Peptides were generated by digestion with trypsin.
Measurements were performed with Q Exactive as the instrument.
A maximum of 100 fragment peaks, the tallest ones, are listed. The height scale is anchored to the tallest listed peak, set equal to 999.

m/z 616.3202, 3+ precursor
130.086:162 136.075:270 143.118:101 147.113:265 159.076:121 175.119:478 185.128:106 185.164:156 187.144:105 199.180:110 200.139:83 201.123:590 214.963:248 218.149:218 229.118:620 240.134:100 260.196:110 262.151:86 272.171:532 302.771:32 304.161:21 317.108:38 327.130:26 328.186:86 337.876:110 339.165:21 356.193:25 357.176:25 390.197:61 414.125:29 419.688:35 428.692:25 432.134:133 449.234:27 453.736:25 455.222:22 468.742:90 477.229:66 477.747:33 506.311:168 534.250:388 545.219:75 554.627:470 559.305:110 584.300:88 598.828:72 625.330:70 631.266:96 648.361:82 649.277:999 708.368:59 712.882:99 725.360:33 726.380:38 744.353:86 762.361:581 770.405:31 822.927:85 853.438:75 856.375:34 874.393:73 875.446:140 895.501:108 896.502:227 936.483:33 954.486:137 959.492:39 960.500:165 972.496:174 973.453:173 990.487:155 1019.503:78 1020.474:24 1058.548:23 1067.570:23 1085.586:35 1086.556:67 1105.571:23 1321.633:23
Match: VEVAKENTTIIDGSGDAK (confidence 99%)
Mods: none
Chemical formula: C77H131N21O31
Precursor mass error: +3.7 ppm
Explained intensity: 46%
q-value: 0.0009
Peak assignments: 147.113 -> y1; 218.149 -> y2; 390.197 -> y4; 477.229 -> y5; 534.250 -> y6; 649.277 -> y7; 762.361 -> y8; 875.446 -> y9; 229.118 -> b2; 328.186 -> b3; 770.405 -> b7; 972.496 -> b9; 1085.586 -> b10; 130.086 -> y1-NH3; 200.139 -> y2-H2O; 631.266 -> y7-H2O; 744.353 -> y8-H2O; 853.438 -> b8-H2O; 954.486 -> b9-H2O; 477.747 -> b9-H2O++; 1067.570 -> b10-H2O; 201.123 -> a2; 317.108 -> internal-DGSG